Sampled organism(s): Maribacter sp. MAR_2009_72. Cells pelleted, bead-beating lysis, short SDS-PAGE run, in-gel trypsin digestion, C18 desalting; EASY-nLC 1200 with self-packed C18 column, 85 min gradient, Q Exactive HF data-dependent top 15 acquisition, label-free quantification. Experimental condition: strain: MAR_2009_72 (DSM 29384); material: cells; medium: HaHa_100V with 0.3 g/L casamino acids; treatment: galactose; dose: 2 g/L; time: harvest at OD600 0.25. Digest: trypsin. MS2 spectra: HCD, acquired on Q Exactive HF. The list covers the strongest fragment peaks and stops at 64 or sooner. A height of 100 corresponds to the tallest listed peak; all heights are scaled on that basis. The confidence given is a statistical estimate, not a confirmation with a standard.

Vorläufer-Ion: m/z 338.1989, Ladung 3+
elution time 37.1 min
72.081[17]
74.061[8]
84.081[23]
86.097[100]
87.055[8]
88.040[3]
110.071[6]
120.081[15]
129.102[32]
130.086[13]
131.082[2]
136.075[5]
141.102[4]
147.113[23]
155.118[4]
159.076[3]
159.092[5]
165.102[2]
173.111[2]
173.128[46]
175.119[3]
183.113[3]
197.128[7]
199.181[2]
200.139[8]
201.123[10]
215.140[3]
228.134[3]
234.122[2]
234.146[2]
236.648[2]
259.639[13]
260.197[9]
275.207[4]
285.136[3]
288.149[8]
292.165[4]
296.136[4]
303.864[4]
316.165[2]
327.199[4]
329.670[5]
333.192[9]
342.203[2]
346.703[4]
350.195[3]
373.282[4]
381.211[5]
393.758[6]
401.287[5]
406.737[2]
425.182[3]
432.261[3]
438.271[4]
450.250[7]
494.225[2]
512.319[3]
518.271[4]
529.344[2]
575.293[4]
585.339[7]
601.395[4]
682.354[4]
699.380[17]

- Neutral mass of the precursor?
  It comes to 1011.575 Da, via (m/z − 1.00728) × 3.

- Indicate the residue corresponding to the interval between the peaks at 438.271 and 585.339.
  The step is 147.068; phenylalanine (F) has residue mass 147.068 and matches it.

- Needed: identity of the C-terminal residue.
  Lysine [K].

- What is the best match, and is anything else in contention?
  {"LSLNFYKK": 0.99}

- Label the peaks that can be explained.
  86.097: imm(L/I), 173.128: a2, 129.102: y1-H2O, 147.113: y1, 84.081: imm(K-NH3), 699.380: y5, 120.081: imm(F), 130.086: y1-NH3, 201.123: b2, 200.139: internal LN-CO, 74.061: y1^2, 87.055: imm(N), 585.339: y4, 450.250: y7^2, 136.075: imm(Y), 275.207: y2, 292.165: internal YK, 438.271: y3, 682.354: y5-NH3, 183.113: b2-H2O, 350.195: y5^2, 228.134: internal LN, 425.182: internal NFY, 406.737: y6^2

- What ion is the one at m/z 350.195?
  The signal at m/z 350.195 corresponds to y5^2, namely the last 5 residues (NFYKK), charge 2+.

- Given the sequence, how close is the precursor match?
  The mass error is -0.4 ppm, as the calculated m/z is 338.1990.

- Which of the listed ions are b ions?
  b2.

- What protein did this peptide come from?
  ATP-binding cassette, subfamily B (SAMN05192545_2286, A0ABY0UM66, Maribacter dokdonensis), residues 110 to 117; it is shared, with other genes numbering 2.